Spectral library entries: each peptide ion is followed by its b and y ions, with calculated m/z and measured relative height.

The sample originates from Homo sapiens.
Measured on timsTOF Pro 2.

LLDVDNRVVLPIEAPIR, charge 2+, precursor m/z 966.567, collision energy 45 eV
456.293(100)[y4]  385.256(97)[y3]  1106.693(64)[y10]  1137.663(64)[b10]
1007.625(33)[y9]  1024.579(32)[b9]  908.556(29)[y8]  925.510(28)[b8]
1476.842(14)[b13]

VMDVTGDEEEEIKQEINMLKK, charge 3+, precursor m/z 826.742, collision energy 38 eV
346.143(100)[b3]  966.983(67)[y16^2]  1017.507(64)[y17^2]  445.212(54)[b4]
546.259(50)[b5]  1124.554(39)[y19^2]  1067.041(31)[y18^2]  1190.075(19)[y20^2]
1631.867(16)[y13]  633.375(14)[y5]

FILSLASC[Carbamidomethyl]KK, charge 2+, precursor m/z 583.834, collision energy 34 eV
435.238(100)[y3]  593.308(92)[y5]  906.508(74)[y8]  793.424(70)[y7]
275.208(59)[y2]  522.270(57)[y4]  706.392(43)[y6]  261.160(29)[b2]
374.244(11)[b3]  461.276(11)[b4]

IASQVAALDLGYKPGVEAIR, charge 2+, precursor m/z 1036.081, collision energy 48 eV
741.425(100)[y7]  499.287(66)[b5]  1089.605(48)[y10]  1202.689(47)[y11]
754.446(46)[b8]  982.557(32)[b10]  869.520(24)[y8]  1032.584(21)[y9]
1572.874(18)[y15]  1202.642(17)[b12]  488.283(11)[y4]  641.362(11)[b7]
644.373(10)[y6]  570.325(9)[b6]  869.473(9)[b9]  1317.716(9)[y12]
1430.800(9)[y13]  1039.578(9)[b11]  1501.837(9)[y14]